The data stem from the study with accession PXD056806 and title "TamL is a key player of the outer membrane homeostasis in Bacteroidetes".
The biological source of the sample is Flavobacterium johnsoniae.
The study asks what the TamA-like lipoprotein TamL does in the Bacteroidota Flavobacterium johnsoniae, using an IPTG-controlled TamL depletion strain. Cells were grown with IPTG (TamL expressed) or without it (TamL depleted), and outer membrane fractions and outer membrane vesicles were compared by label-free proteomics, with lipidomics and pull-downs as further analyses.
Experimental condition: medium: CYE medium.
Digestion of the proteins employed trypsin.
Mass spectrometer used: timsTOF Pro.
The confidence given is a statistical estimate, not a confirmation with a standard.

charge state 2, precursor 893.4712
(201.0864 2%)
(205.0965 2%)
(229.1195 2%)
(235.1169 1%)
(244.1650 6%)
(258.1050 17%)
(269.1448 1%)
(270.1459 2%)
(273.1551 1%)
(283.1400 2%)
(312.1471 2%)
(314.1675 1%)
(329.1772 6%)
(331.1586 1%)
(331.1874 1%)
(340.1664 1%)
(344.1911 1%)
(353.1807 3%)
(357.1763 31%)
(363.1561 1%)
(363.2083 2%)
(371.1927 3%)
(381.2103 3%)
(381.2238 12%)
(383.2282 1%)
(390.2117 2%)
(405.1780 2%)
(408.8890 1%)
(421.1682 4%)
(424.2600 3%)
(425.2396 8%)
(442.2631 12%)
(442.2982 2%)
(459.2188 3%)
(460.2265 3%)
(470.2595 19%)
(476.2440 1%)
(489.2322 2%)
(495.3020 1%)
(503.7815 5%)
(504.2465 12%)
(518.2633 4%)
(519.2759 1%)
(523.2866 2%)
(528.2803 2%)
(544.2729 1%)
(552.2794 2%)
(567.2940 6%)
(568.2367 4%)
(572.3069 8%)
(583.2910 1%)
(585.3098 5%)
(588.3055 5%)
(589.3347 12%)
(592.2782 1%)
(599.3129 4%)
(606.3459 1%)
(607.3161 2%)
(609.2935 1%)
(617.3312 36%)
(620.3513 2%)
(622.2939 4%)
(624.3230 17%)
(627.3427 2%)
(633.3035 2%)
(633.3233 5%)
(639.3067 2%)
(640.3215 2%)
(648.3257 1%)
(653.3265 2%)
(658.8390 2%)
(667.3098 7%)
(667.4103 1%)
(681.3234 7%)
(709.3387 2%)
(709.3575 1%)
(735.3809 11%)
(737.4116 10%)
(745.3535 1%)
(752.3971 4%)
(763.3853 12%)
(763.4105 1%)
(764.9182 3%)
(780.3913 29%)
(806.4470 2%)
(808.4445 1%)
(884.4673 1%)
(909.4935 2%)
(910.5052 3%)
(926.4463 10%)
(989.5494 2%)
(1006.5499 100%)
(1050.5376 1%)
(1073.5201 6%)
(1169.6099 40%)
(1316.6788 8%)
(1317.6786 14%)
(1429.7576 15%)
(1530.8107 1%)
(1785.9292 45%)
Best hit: GAEVLFYPTAIGWHPK (secure)
PTMs: none
Elemental formula: C87H124N20O21
Monoisotopic mass: 1784.9250 Da
Precursor mass error: +1.6 ppm
Bonds covered: 11 of 15
Order taken from the database: G1-E3, G12-W13, P15-K16
Fragment matches:
* 201.09 = int AE
* 229.12 = int EV
* 235.12 = int HP
* 244.17 = y2+
* 258.11 = b3+
* 270.15 = int PTA
* 357.18 = b4+
* 381.22 = y3+
* 383.23 = int PTAI
* 442.26 = a5+
* 470.26 = b5+
* 503.78 = y9++
* 523.29 = int VLFY
* 585.31 = y10++
* 589.33 = a6+
* 599.31 = b6-H2O+
* 617.33 = b6+
* 624.32 = y5+
* 658.84 = y11++
* 737.41 = y6+
* 752.40 = a7+
* 764.92 = y13++
* 780.39 = b7+
* 808.44 = y7+
* 884.47 = precursor-H2O++
* 909.49 = y8+
* 1006.55 = y9+
* 1169.61 = y10+
* 1316.68 = y11+
* 1429.76 = y12+
* 1785.93 = precursor+